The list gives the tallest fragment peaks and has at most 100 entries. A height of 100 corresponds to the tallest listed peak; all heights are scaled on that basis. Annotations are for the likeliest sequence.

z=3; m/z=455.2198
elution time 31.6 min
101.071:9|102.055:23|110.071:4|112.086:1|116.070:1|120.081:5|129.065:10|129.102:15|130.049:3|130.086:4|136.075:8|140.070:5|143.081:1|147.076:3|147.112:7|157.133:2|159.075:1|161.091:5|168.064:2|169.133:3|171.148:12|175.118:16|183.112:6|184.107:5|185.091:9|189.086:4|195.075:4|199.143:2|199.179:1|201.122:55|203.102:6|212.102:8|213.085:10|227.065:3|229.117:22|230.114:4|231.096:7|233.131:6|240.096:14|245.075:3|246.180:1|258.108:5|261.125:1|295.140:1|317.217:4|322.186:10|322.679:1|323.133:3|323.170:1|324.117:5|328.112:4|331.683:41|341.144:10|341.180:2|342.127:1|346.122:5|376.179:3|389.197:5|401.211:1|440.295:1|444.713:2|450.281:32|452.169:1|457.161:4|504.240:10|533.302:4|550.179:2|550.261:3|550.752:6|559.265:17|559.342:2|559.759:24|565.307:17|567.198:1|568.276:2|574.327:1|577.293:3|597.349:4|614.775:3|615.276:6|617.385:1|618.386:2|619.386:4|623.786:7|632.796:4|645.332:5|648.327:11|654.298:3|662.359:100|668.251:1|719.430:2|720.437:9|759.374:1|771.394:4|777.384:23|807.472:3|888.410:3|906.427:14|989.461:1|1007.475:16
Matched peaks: 101.071 immonium Q; 102.055 immonium E; 112.086 immonium R-NH3; 120.081 immonium F; 175.118 y_1; 185.091 internal DP-CO; 201.122 a_2; 203.102 internal TE-CO; 212.102 internal QT-H2O; 213.085 internal DP; 227.065 internal ED-H2O; 229.117 b_2; 230.114 internal QT; 231.096 internal TE; 240.096 internal EQ-H2O; 245.075 internal ED; 258.108 internal EQ; 322.186 y_2; 322.679 y_5-H2O^2; 323.170 y_5-NH3^2; 324.117 internal EDP-H2O; 328.112 internal DPD; 331.683 y_5^2; 341.180 internal PDK; 342.127 internal EDP; 346.122 internal TED; 389.197 y_6^2; 444.713 y_7-H2O^2; 450.281 y_3; 504.240 y_8^2; 559.265 y_9-H2O^2; 559.759 y_9-NH3^2; 565.307 y_4; 568.276 y_9^2; 623.786 y_10-H2O^2; 632.796 y_10^2; 645.332 y_5-NH3; 662.359 y_5; 759.374 y_6-H2O; 777.384 y_6; 888.410 y_7-H2O; 906.427 y_7; 989.461 y_8-H2O; 1007.475 y_8
Best hit: VEQTEDPDKFR
Probability correct: 99%
Other contenders: none in contention
Monoisotopic mass: 1362.6416 Da
Explained intensity: 71%
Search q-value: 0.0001
Protein match: Large ribosomal subunit assembly factor BipA (bipA, Q9KNJ4)
Residues whose order the peaks leave open: none

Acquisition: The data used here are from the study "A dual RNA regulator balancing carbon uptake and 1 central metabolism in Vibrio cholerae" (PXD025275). The sample is from Vibrio cholerae O1 biovar El Tor str. N16961. The sample: material: cell lysate immunoprecipitate; genotype: wild type with SPA-tagged vcdP over-expression plasmid; treatment: anti-FLAG pull-down; medium: LB; time: mid-log phase. For digestion, trypsin was used. MS/MS on Q Exactive Plus, fragmentation by HCD.